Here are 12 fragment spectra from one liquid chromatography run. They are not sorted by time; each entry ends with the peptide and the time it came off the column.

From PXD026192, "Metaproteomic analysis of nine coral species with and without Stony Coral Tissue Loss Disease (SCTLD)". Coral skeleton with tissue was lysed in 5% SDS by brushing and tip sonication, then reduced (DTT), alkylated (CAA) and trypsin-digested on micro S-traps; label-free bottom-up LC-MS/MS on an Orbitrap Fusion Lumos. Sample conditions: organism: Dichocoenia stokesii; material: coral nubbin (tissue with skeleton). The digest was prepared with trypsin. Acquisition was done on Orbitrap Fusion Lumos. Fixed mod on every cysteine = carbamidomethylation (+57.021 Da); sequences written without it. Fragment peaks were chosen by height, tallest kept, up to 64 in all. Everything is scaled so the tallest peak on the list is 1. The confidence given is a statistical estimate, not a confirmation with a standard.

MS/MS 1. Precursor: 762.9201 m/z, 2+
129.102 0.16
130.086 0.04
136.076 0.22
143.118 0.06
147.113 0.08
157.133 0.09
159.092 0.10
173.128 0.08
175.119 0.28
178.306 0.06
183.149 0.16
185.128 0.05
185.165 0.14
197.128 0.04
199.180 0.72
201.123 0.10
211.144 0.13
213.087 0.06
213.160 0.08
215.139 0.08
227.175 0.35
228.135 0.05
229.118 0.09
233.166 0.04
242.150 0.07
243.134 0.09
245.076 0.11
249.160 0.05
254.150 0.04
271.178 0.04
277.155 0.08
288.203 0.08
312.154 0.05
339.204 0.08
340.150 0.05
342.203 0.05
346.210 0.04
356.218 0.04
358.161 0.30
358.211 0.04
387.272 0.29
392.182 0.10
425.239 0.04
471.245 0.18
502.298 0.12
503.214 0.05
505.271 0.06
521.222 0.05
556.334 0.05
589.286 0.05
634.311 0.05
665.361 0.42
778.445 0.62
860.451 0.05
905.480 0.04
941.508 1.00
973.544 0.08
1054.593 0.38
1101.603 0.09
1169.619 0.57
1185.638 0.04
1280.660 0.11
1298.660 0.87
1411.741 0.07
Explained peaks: 136.076 is imm(Y); 175.119 is y1; 185.165 is int. VL-CO; 199.180 is a2; 201.123 is int. DL-CO; 213.160 is int. VL; 215.139 is int. LE-CO; 227.175 is b2; 229.118 is int. DL; 243.134 is int. LE; 245.076 is int. ED; 249.160 is int. LY-CO; 271.178 is y2-NH3; 277.155 is int. LY; 288.203 is y2; 340.150 is int. LED-H2O; 356.218 is b3; 358.161 is int. LED; 387.272 is y3; 392.182 is int. DLY; 471.245 is b4; 502.298 is y4; 521.222 is int. EDLY; 665.361 is y5; 778.445 is y6; 941.508 is y7; 1054.593 is y8; 1169.619 is y9; 1280.660 is y10-H2O; 1298.660 is y10; 1411.741 is y11
Best match: LLEDLYLYDVLR
Confidence: 0.99
RT: 67.3 min

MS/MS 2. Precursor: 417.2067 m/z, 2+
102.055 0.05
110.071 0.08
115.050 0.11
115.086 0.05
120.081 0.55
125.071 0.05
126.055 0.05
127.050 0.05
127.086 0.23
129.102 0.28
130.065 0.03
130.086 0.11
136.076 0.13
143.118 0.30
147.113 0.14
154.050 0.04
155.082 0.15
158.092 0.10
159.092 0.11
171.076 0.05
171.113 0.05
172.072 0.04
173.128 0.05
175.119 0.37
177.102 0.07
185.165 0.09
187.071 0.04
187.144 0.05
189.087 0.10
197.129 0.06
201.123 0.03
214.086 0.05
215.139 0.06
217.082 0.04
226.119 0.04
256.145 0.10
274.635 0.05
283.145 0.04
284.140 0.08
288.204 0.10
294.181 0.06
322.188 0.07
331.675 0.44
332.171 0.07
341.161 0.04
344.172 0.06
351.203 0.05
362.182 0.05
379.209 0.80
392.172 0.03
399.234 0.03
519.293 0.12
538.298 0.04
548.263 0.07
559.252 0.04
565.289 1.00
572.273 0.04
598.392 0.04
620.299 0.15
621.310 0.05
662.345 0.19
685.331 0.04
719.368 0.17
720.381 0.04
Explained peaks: 115.050 is b2; 120.081 is imm(F); 127.086 is int. GP-CO; 155.082 is int. GP; 158.092 is y1-NH3; 159.092 is imm(W); 172.072 is b3; 175.119 is y1; 256.145 is int. PW-CO; 274.635 is y4-NH3^2; 283.145 is y4^2; 284.140 is int. PW; 322.188 is y2; 331.675 is y5^2; 341.161 is int. GPW; 362.182 is y3-NH3; 379.209 is y3; 548.263 is y4-NH3; 565.289 is y4; 662.345 is y5; 719.368 is y6
Best match: GGGPWGFR
Confidence: 0.99
RT: 35.5 min

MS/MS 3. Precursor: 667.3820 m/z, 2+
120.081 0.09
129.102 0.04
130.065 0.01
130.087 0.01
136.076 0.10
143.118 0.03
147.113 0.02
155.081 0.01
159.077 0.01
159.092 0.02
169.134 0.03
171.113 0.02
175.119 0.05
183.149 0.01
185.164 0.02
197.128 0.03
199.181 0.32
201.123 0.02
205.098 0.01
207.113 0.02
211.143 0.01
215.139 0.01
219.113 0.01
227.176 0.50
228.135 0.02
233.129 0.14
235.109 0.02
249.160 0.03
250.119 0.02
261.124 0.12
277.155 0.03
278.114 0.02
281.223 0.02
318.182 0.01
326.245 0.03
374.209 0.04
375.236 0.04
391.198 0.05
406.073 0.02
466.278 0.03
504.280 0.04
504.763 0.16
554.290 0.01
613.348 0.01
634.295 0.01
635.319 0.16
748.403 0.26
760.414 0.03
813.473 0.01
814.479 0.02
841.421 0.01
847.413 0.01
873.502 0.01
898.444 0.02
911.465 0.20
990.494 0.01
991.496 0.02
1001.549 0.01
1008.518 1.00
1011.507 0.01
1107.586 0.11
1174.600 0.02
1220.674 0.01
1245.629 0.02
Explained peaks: 136.076 is imm(Y); 169.134 is int. VP-CO; 175.119 is y1; 197.128 is int. VP; 199.181 is a2; 201.123 is int. SI; 227.176 is b2; 233.129 is int. PY-CO; 249.160 is int. YI-CO; 261.124 is int. PY; 277.155 is int. YI; 326.245 is b3; 374.209 is int. PYI; 375.236 is y3; 504.280 is y4; 504.763 is y8^2; 634.295 is int. PYIME; 635.319 is y5; 748.403 is y6; 911.465 is y7; 991.496 is y8-NH3; 1008.518 is y8; 1107.586 is y9; 1220.674 is y10
Best match: LLVPYIMESIR
Confidence: 0.99
RT: 60.2 min

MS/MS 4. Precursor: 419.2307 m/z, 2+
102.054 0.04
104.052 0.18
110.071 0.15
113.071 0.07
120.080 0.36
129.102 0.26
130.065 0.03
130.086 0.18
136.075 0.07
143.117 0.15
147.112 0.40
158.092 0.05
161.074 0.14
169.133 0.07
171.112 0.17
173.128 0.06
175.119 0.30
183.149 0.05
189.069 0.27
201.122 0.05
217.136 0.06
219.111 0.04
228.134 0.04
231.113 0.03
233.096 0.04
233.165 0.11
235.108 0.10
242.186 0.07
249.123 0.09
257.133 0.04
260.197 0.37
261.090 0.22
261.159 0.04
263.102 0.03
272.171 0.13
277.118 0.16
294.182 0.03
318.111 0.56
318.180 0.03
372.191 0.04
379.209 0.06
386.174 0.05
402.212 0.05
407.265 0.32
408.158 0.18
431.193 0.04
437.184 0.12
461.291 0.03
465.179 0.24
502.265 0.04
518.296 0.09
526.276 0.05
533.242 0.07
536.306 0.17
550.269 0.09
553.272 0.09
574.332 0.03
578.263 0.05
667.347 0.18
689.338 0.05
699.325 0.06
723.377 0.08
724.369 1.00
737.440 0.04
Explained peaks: 102.054 is imm(E); 104.052 is imm(M); 120.080 is imm(F); 129.102 is y1-H2O; 130.086 is y1-NH3; 143.117 is a2; 147.112 is y1; 161.074 is int. GM-CO; 171.112 is b2; 189.069 is int. GM; 233.096 is int. ME-CO; 233.165 is int. FL-CO; 242.186 is y2-H2O; 249.123 is int. EF-CO; 260.197 is y2; 261.090 is int. ME; 261.159 is int. FL; 277.118 is int. EF; 318.111 is int. GME; 407.265 is y3; 408.158 is int. MEF; 431.193 is b4; 465.179 is int. GMEF; 518.296 is y4-H2O; 536.306 is y4; 550.269 is a5; 578.263 is b5; 667.347 is y5; 724.369 is y6
Best match: LGMEFLK
Confidence: 0.99
RT: 43.1 min

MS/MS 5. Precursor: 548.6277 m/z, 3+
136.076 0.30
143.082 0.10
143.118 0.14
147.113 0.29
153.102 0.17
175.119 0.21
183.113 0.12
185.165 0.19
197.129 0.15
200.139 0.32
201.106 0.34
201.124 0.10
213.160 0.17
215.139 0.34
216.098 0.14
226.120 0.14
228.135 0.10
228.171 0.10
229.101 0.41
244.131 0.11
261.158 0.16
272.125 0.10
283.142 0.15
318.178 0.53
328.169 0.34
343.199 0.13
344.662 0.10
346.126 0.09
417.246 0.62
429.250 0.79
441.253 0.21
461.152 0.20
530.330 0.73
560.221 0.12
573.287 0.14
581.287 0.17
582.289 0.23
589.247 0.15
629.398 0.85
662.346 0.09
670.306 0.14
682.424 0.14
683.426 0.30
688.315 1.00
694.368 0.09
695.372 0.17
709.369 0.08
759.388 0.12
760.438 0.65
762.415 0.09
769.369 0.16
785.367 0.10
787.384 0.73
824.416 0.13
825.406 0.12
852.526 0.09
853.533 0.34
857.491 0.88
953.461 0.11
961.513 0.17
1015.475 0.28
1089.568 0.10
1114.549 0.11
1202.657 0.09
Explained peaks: 147.113 is y1; 185.165 is int. VL-CO; 197.129 is int. VP; 201.106 is int. PM-CO; 213.160 is int. VL; 228.171 is b2; 229.101 is int. PM; 244.131 is y2-NH3; 261.158 is y2; 318.178 is y3; 328.169 is int. VPM; 343.199 is b3; 344.662 is b6^2; 346.126 is int. DTE; 417.246 is y4; 429.250 is y8^2; 441.253 is int. PMVL; 461.152 is int. DTED; 530.330 is y5; 573.287 is b5; 629.398 is y6; 670.306 is b6-H2O; 688.315 is b6; 759.388 is a7; 760.438 is y7; 769.369 is b7-H2O; 787.384 is b7; 857.491 is y8; 1015.475 is b9; 1114.549 is b10
Best match: VKDTEDVPMVLVGNK
Confidence: 0.99
RT: 38.9 min

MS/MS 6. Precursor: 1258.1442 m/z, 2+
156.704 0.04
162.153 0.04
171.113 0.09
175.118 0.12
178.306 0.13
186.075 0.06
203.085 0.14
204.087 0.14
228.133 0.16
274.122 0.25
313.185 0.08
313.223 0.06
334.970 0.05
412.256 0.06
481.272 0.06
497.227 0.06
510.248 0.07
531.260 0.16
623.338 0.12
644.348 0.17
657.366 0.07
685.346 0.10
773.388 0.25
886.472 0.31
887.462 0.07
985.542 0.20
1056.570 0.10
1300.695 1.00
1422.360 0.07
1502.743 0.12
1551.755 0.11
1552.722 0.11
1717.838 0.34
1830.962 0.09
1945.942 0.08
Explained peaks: 171.113 is b2; 175.118 is y1; 228.133 is b3; 412.256 is b5; 481.272 is b6-H2O; 531.260 is y4; 644.348 is y5; 685.346 is b8; 773.388 is y6; 886.472 is y7; 985.542 is y8; 1056.570 is y9; 1300.695 is y11; 1502.743 is y13; 1717.838 is y16; 1830.962 is y17; 1945.942 is y18
Best match: AVGLASADIGGTSDPFAVIELNNQR
Confidence: 0.99
RT: 63.7 min

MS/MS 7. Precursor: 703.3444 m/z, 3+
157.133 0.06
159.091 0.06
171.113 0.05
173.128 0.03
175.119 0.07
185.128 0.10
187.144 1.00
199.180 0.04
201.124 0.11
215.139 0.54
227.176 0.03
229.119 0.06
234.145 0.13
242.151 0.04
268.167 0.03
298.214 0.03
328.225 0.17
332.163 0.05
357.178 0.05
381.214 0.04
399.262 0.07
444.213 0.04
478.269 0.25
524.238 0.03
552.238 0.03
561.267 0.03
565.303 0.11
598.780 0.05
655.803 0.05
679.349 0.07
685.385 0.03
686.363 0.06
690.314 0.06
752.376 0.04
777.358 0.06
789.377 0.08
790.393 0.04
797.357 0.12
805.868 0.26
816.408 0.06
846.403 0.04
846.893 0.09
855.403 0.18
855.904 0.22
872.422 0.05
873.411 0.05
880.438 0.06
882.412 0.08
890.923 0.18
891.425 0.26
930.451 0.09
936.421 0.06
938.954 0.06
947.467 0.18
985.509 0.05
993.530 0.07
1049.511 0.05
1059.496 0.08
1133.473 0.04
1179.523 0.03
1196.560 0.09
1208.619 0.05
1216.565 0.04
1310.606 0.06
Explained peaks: 157.133 is int. LA-CO; 159.091 is imm(W); 171.113 is int. AV; 185.128 is int. LA; 187.144 is a2; 199.180 is int. LL-CO; 215.139 is b2; 227.176 is int. LL; 234.145 is y2; 298.214 is int. LLA; 328.225 is b3; 332.163 is int. SPF; 381.214 is y3; 399.262 is b4; 478.269 is y4; 565.303 is y5; 598.780 is y10^2; 655.803 is y11^2; 679.349 is y6; 777.358 is y13^2; 797.357 is y14-NH3^2; 805.868 is y14^2; 816.408 is y7; 846.403 is y15-H2O^2; 846.893 is y15-NH3^2; 855.403 is y15^2; 855.904 is b16-NH3^2; 882.412 is y16-NH3^2; 890.923 is y16^2; 891.425 is y16^2+i; 930.451 is y8; 938.954 is y17-NH3^2; 947.467 is y17^2; 1059.496 is y9; 1179.523 is y10-NH3; 1196.560 is y10; 1310.606 is y11
Best match: TLLAVGGWNHENHNSPFSK
Confidence: 0.90
RT: 40.1 min

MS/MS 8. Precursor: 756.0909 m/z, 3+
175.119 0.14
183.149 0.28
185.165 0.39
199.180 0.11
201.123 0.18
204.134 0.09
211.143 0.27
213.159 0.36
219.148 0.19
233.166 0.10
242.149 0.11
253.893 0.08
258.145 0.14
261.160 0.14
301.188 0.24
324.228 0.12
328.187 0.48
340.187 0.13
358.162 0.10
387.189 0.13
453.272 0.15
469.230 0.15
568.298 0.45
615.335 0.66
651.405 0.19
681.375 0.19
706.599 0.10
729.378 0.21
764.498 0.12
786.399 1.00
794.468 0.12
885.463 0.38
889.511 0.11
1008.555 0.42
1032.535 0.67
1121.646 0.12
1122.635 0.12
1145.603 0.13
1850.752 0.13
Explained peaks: 183.149 is int. LP-CO; 185.165 is a2; 211.143 is int. LP; 213.159 is b2; 233.166 is int. LF-CO; 258.145 is y2-H2O; 261.160 is int. LF; 324.228 is int. LPL; 328.187 is b3; 340.187 is int. PLE; 358.162 is int. LED; 387.189 is y3-H2O; 453.272 is int. PLLE; 469.230 is int. PLEE; 568.298 is int. PLLED; 615.335 is y5; 651.405 is b6; 729.378 is y6; 764.498 is b7; 786.399 is y7; 885.463 is y8; 1008.555 is b9; 1032.535 is y9; 1121.646 is b10; 1145.603 is y10
Best match: LVDLPLLEDLLFVGNPLEEK
Confidence: 0.99
RT: 75.3 min

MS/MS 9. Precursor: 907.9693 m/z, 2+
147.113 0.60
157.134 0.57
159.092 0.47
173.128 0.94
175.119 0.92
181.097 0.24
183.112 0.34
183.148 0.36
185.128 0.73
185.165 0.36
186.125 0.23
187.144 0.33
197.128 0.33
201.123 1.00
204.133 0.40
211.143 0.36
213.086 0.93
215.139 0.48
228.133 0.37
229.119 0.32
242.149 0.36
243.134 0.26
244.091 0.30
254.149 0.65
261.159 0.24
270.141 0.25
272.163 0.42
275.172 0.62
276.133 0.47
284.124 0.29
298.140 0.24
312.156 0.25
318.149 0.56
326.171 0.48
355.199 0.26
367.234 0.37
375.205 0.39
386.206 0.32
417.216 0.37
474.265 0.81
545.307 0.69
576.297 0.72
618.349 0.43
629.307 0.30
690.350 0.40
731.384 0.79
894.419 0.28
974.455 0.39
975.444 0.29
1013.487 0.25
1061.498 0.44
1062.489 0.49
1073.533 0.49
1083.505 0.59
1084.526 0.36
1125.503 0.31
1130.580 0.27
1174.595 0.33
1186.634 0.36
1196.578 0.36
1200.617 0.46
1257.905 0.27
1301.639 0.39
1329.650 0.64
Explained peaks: 147.113 is y1; 157.134 is a2; 159.092 is imm(W); 185.128 is b2; 186.125 is y2-H2O; 204.133 is y2; 254.149 is b3-H2O; 272.163 is b3; 275.172 is y3; 367.234 is b4-H2O; 386.206 is y4-NH3; 474.265 is y5; 545.307 is y6; 629.307 is b6; 731.384 is y7; 1073.533 is y10; 1186.634 is y11; 1301.639 is y12
Best match: ALSLEDLDNIWAAQAGK
Confidence: 0.99
RT: 65.0 min

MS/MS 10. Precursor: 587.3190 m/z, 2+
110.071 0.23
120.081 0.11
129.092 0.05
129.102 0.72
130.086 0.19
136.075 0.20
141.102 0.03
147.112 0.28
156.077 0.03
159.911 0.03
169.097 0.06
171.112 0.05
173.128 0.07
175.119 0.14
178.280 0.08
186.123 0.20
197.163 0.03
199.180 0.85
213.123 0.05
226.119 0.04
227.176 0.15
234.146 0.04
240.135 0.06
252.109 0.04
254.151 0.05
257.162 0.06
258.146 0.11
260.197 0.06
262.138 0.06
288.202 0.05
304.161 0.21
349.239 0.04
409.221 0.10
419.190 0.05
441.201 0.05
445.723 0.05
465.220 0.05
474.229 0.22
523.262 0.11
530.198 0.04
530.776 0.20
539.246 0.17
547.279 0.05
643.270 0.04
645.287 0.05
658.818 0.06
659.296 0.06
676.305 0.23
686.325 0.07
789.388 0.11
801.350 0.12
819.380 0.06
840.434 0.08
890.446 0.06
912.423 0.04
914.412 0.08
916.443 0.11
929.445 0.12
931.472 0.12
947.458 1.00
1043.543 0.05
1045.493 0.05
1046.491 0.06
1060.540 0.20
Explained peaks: 110.071 is imm(H); 129.102 is y1-H2O; 130.086 is y1-NH3; 136.075 is imm(Y); 147.112 is y1; 171.112 is int. IG; 199.180 is a2; 227.176 is b2; 252.109 is int. HN; 262.138 is y2; 409.221 is int. GTLH; 445.723 is y7^2; 465.220 is y8-H2O^2; 474.229 is y8^2; 530.198 is int. HNYD; 530.776 is y9^2; 539.246 is y4; 676.305 is y5; 789.388 is y6; 890.446 is y7; 929.445 is y8-H2O; 947.458 is y8; 1060.540 is y9
Best match: IIGTLHNYDK
Confidence: 0.99
RT: 25.7 min

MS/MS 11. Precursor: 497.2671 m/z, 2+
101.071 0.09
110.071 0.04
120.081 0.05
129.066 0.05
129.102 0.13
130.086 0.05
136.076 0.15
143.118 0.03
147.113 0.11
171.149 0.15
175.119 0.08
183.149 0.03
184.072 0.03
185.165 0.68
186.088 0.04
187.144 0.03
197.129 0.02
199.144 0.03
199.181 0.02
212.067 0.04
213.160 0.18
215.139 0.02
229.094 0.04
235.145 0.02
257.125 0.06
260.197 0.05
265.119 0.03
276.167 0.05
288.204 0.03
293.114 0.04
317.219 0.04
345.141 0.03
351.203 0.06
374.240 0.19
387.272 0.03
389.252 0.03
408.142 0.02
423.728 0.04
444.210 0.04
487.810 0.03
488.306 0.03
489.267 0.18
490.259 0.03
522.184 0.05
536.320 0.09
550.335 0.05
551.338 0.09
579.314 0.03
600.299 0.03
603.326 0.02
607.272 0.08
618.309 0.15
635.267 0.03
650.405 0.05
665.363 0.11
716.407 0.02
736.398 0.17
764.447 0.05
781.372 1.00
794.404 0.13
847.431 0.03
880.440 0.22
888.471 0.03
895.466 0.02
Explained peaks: 129.102 is y1-H2O; 130.086 is y1-NH3; 136.076 is imm(Y); 147.113 is y1; 185.165 is a2; 213.160 is b2; 260.197 is y2; 265.119 is int. YE-CO; 293.114 is int. YE; 317.219 is y3; 374.240 is y4; 408.142 is int. YED; 489.267 is y5; 600.299 is y6-H2O; 618.309 is y6; 781.372 is y7; 880.440 is y8
Best match: IVYEDGGIK
Confidence: 0.99
RT: 29.5 min

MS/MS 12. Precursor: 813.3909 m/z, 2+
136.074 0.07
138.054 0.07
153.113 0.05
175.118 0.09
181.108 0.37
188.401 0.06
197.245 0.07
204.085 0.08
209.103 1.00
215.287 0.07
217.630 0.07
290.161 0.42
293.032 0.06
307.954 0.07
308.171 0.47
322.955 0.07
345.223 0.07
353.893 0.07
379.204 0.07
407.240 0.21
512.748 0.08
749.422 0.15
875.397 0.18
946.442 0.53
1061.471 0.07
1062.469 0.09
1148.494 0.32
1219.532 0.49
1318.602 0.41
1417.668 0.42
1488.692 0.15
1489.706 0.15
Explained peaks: 175.118 is y1; 181.108 is a2; 209.103 is b2; 290.161 is b3-H2O; 308.171 is b3; 345.223 is y3; 407.240 is b4; 875.397 is y8; 946.442 is y9; 1061.471 is y10; 1148.494 is y11; 1219.532 is y12; 1318.602 is y13; 1417.668 is y14; 1488.692 is y15; 1489.706 is y15+i
Best match: HAVVASDAGPCSEIGR
Confidence: 0.99
RT: 27.2 min